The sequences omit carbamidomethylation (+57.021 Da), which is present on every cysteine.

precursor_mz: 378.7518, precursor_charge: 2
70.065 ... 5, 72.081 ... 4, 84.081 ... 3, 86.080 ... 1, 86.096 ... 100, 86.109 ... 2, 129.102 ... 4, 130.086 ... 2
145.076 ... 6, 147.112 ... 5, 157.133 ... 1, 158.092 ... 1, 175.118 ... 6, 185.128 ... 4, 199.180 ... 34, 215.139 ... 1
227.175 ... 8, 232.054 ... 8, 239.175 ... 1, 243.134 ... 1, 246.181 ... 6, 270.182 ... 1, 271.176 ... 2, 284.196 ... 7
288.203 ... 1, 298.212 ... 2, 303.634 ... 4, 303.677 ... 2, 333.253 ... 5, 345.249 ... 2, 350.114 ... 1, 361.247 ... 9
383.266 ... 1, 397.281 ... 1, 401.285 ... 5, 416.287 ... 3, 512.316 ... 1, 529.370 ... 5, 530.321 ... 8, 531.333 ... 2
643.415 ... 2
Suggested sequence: LLGLNVK
Match probability: 80%
Competing matches: LLAIQAK (prob. 15%)
Different peptides fit this precursor.
Observed mass: 755.489 Da
Fragment annotation under the best match: imm V 72.081, imm K-NH3 84.081, imm L/I 86.096, y1-H2O 129.102, y1-NH3 130.086, y1 147.112, a2 199.180, b2 227.175, y2 246.181, b3 284.196, b4 397.281, y6 643.415

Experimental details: Species listed for the study: Caenorhabditis elegans and Homo sapiens. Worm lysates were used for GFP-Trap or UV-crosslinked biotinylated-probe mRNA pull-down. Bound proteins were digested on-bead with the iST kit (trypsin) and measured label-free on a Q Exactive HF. Protein digestion was performed with trypsin. How were the spectra acquired? On Q Exactive HF, using HCD.